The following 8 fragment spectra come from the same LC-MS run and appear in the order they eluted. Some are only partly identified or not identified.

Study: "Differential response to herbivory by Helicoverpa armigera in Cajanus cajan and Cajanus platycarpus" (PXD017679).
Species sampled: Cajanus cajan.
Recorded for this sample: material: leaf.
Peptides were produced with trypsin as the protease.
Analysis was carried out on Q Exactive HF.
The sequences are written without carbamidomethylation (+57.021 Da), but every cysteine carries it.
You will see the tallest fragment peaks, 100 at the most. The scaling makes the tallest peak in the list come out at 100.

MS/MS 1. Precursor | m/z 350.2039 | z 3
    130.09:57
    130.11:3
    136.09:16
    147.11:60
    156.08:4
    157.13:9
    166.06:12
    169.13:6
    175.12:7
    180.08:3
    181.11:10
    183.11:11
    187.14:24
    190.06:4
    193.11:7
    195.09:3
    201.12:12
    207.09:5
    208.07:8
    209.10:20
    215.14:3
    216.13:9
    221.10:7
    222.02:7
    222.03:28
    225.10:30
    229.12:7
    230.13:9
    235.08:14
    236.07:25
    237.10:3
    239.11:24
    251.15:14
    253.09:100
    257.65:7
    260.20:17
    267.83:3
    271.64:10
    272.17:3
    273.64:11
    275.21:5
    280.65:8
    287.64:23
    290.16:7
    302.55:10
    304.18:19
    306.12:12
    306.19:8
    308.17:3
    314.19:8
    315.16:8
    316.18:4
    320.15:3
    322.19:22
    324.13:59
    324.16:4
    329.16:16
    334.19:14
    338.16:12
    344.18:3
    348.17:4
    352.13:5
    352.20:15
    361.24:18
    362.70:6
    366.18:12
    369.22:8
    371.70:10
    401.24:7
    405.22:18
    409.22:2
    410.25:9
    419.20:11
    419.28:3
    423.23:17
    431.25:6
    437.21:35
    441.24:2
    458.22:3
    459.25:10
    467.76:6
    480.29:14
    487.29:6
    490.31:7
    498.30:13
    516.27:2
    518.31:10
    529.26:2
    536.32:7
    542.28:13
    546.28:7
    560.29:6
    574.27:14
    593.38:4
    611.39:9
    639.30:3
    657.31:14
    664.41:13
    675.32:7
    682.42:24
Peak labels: 130.09 -> y(1)-NH3, 147.11 -> y(1), 201.12 -> a(2), 229.12 -> b(2), 260.20 -> y(2), 322.19 -> HAL internal, 324.13 -> DHA internal, 334.19 -> LHT-H2O internal, 344.18 -> b(6)²⁺, 348.17 -> b(3)-H2O, 352.20 -> LHT internal, 361.24 -> y(3), 366.18 -> b(3), 401.24 -> y(7)-H2O²⁺, 409.22 -> a(4), 410.25 -> y(7)²⁺, 419.20 -> b(4)-H2O, 423.23 -> ALHT internal, 437.21 -> b(4), 459.25 -> y(8)-NH3²⁺, 467.76 -> y(8)²⁺, 480.29 -> y(4)-H2O, 498.30 -> y(4), 593.38 -> y(5)-H2O, 611.39 -> y(5), 664.41 -> y(6)-H2O, 682.42 -> y(6)
Top candidate: IDHALHTIK as its M+1 isotope [confident]
Modifications: none
Cleavages seen: 8 of 8
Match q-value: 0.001
Species: Cajanus cajan
Neutral mass: 1047.590 Da (M+1 peak)

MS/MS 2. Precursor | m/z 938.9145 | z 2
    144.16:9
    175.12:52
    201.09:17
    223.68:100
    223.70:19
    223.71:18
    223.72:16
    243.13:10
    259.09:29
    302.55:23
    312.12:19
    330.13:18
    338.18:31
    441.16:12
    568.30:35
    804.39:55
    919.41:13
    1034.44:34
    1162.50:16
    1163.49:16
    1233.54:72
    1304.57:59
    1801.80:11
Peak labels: 175.12 -> y(1), 201.09 -> b(2), 243.13 -> EL internal, 259.09 -> EE internal, 312.12 -> b(3)-H2O, 330.13 -> b(3), 441.16 -> b(4)-H2O, 804.39 -> y(8), 919.41 -> y(9), 1034.44 -> y(10), 1162.50 -> y(11), 1163.49 -> y(11) M+1, 1233.54 -> y(12), 1304.57 -> y(13)
Top candidate: EAEELAAQDDGGGESLER as its M+1 isotope [confident]
Modifications: none
Cleavages seen: 9 of 17
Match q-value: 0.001
Species: Cajanus cajan
Neutral mass: 1875.814 Da (M+1 peak)

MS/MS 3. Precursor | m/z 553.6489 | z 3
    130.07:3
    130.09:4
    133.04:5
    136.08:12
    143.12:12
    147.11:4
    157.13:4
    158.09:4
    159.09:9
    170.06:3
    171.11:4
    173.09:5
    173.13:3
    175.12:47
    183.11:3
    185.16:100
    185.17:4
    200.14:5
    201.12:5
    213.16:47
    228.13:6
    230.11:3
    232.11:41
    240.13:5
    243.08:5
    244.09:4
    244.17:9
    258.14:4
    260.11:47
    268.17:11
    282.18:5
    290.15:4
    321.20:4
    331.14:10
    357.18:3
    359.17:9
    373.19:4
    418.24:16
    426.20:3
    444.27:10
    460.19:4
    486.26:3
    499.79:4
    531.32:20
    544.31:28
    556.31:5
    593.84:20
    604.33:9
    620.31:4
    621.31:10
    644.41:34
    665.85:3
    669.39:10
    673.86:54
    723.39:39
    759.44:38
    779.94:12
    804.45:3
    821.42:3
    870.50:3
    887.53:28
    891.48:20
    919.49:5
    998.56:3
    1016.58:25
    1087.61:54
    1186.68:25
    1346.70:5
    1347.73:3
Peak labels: 133.04 -> C(cam) immonium, 143.12 -> VA-CO internal, 158.09 -> y(1)-NH3, 171.11 -> VA internal, 175.12 -> y(1), 185.16 -> a(2), 213.16 -> b(2), 232.11 -> VC-CO internal, 240.13 -> EK-H2O internal, 258.14 -> EK internal, 260.11 -> VC internal, 290.15 -> y(2), 331.14 -> CVA internal, 359.17 -> VCV internal, 373.19 -> LVC internal, 418.24 -> y(3), 444.27 -> y(7)²⁺, 460.19 -> CVAE internal, 486.26 -> EKDL internal, 499.79 -> y(8)-H2O²⁺, 531.32 -> y(4), 544.31 -> y(9)²⁺, 593.84 -> y(10)²⁺, 644.41 -> y(5), 673.86 -> y(11)²⁺, 723.39 -> y(12)²⁺, 759.44 -> y(6), 779.94 -> y(13)²⁺, 870.50 -> y(7)-NH3, 887.53 -> y(7), 998.56 -> y(8)-H2O, 1016.58 -> y(8), 1087.61 -> y(9), 1186.68 -> y(10), 1346.70 -> y(11)
Top candidate: VLVCVAEKDLLKDR as its M+1 isotope [confident]
Modifications: only the fixed ones
Cleavages seen: 13 of 13
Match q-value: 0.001
Species: Cajanus cajan
Neutral mass: 1657.925 Da (M+1 peak)

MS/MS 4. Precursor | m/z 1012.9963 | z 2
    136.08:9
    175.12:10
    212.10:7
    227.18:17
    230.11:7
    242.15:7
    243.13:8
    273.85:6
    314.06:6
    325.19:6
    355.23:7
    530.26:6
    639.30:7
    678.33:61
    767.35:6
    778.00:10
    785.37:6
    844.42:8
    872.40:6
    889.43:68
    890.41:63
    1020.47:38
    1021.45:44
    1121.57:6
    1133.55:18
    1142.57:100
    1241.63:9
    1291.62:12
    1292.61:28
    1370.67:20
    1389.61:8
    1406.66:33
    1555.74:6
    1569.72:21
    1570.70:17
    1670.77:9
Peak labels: 136.08 -> Y immonium, 175.12 -> y(1), 212.10 -> PN internal, 227.18 -> b(2), 230.11 -> QT internal, 242.15 -> LQ internal, 355.23 -> b(3), 678.33 -> y(6), 785.37 -> y(14)²⁺, 872.40 -> y(8)-NH3, 889.43 -> y(8), 1020.47 -> y(9), 1133.55 -> y(10), 1291.62 -> y(12), 1389.61 -> y(13)-NH3, 1406.66 -> y(13), 1569.72 -> y(14), 1670.77 -> y(15)
Top candidate: ILQTYN(+0.98)GTIMPNGGQNFR [tentative]; else ILQTYNGTIMPN(+0.98)GGQNFR [doubtful]
The fragments leave the site open.
Neutral mass: 2023.978 Da

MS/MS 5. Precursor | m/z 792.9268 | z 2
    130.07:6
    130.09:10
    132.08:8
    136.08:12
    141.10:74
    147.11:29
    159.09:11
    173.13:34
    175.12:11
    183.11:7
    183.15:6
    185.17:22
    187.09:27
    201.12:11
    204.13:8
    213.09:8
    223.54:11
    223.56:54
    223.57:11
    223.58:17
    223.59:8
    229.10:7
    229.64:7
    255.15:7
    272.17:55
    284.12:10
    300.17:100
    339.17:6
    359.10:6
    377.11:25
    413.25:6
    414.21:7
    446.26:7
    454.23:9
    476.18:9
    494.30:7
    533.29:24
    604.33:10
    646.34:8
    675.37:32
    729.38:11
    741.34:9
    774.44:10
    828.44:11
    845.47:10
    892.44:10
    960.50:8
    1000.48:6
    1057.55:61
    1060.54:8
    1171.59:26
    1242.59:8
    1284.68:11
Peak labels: 130.09 -> y(1)-NH3, 147.11 -> y(1), 159.09 -> W immonium, 204.13 -> y(2), 213.09 -> PD internal, 272.17 -> a(2), 284.12 -> PDA internal, 300.17 -> b(2), 413.25 -> b(3), 414.21 -> WIN internal, 446.26 -> y(4), 454.23 -> PDAVA internal, 533.29 -> y(5), 604.33 -> y(6), 675.37 -> y(7), 774.44 -> y(8), 828.44 -> y(9)-NH3, 845.47 -> y(9), 960.50 -> y(10), 1057.55 -> y(11), 1171.59 -> y(12), 1284.68 -> y(13)
Top candidate: LWINPDAVAASEIGK as its M+1 isotope [confident]
Modifications: none
Cleavages seen: 12 of 14
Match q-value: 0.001
Species: Cajanus cajan
Neutral mass: 1583.839 Da (M+1 peak)

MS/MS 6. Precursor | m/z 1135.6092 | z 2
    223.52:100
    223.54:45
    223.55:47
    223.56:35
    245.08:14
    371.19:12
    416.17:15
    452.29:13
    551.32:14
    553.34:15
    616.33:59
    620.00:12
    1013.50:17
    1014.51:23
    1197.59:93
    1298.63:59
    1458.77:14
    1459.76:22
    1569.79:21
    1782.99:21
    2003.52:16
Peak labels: 616.33 -> y(6), 1013.50 -> y(9), 1014.51 -> y(9) M+1, 1197.59 -> y(11), 1298.63 -> y(12), 1569.79 -> y(15)
Top candidate: VVLTSSISAITPSPNWPSDVAK as its M+1 isotope [tentative]
Neutral mass: 2269.204 Da (M+1 peak)

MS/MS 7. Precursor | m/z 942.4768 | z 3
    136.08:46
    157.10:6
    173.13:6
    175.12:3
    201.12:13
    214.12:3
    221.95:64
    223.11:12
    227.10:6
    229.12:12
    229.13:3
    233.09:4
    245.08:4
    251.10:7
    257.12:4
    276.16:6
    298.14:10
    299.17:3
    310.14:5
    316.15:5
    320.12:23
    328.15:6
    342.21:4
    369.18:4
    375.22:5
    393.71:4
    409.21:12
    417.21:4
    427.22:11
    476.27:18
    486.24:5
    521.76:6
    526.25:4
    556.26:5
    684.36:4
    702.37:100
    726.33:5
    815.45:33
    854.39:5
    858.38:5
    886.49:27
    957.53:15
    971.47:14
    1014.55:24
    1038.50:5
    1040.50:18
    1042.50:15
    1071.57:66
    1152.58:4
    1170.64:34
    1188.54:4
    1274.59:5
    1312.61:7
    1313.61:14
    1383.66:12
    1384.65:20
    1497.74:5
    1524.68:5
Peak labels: nothing assigned
Top candidate: unknown
Neutral mass: 2824.409 Da

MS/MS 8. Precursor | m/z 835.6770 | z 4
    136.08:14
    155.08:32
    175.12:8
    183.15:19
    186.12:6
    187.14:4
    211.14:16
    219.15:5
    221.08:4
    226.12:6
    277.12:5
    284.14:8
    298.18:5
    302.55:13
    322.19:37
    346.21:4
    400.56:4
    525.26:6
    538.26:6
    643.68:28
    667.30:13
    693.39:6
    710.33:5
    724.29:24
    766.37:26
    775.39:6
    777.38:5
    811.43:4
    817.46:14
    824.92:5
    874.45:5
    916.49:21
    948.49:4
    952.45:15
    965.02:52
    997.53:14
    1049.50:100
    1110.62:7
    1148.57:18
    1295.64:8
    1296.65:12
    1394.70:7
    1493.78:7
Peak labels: 155.08 -> b(2), 175.12 -> y(1), 183.15 -> PL-CO internal, 186.12 -> GK internal, 211.14 -> PL internal, 226.12 -> b(3), 284.14 -> PW internal, 298.18 -> PLS internal, 322.19 -> y(2), 346.21 -> VVF internal, 525.26 -> y(8)²⁺, 538.26 -> y(4), 667.30 -> y(5), 766.37 -> y(6), 952.45 -> y(7), 1049.50 -> y(8), 1148.57 -> y(9), 1295.64 -> y(10), 1296.65 -> y(10) M+1, 1394.70 -> y(11), 1493.78 -> y(12)
Top candidate: GPAPLSLALAHCDIDEGKVVFVPWVETDFR as its M+1 isotope [fairly confident]
Modifications: only the fixed ones
Cleavages seen: 13 of 29
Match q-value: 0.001
Species: Cajanus cajan
Neutral mass: 3338.679 Da (M+1 peak)